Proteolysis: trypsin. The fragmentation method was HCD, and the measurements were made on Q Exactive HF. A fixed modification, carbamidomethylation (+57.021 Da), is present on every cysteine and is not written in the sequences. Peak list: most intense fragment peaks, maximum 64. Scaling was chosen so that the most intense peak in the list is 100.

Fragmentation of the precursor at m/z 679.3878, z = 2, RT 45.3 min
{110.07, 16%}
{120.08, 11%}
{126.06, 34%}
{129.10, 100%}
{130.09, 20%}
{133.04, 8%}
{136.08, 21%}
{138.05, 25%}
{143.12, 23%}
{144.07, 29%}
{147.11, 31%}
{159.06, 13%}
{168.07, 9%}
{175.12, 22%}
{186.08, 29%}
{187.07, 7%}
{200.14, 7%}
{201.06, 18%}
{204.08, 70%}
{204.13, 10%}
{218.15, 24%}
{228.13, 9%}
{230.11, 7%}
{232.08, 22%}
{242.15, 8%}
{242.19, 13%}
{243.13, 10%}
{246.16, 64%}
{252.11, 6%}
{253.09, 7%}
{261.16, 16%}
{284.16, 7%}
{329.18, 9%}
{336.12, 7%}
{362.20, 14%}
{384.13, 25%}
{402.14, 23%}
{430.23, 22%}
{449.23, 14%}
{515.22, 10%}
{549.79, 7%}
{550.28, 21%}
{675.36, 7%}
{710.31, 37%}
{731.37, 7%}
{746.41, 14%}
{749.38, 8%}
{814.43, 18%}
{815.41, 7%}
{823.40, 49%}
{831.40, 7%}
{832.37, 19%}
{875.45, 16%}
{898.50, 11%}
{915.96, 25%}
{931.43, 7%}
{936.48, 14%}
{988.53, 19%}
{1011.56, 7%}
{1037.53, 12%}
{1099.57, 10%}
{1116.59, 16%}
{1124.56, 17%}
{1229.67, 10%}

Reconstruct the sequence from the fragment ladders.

In neutral form, the 2+ precursor at m/z 679.3878 has a mass of 1356.761 Da.

Series: y; read from: C-terminus; start: water plus a proton (19.018):
y1 147.11: +128.09 = K
y2 218.15: +71.04 = A
y ion 675.36: +457.21 = a gap that this step does not resolve
y ion 746.41: +71.05 = A
y ion 875.45: +129.04 = E
y ion 988.53: +113.08 = L/I
y ion 1116.59: +128.06 = Q
y ion 1229.67: +113.08 = L/I
Between the last y ion and the whole peptide (MH+): 128.10 = K

Starting from a proton (1.007), the b series reads from the N-terminus:
b2 242.19: +241.18 = a gap that could be K + L/I
b ion 898.50: +656.31 = a gap that this step does not resolve

b 898.50 plus y 675.36 differs from the neutral mass plus two protons by 215.08 = a gap that could be N + T, or Q + S
b 898.50 plus y 218.15 differs from the neutral mass plus two protons by 242.13 = a gap that could be E + L/I, or K + N

These singly charged ions give only part of the sequence: KLQLEA<215.08><242.13>AK. L stands for leucine or isoleucine, which have the same mass.

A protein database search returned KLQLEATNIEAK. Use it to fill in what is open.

- TN: calculated 215.091, observed 215.08
- IE: calculated 242.127, observed 242.13
Total: 1356.761 Da calculated, 1356.761 Da from the precursor.

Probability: 99%
Peak annotations: 129.10 [y1-H2O], 130.09 [y1-NH3], 147.11 [y1], 200.14 [y2-H2O], 218.15 [y2], 242.19 [b2], 329.18 [y3-H2O], 549.79 [y10-H2O++], 550.28 [y10-NH3++], 675.36 [y6], 746.41 [y7], 875.45 [y8], 898.50 [b8], 988.53 [y9], 1099.57 [y10-NH3], 1116.59 [y10], 1229.67 [y11]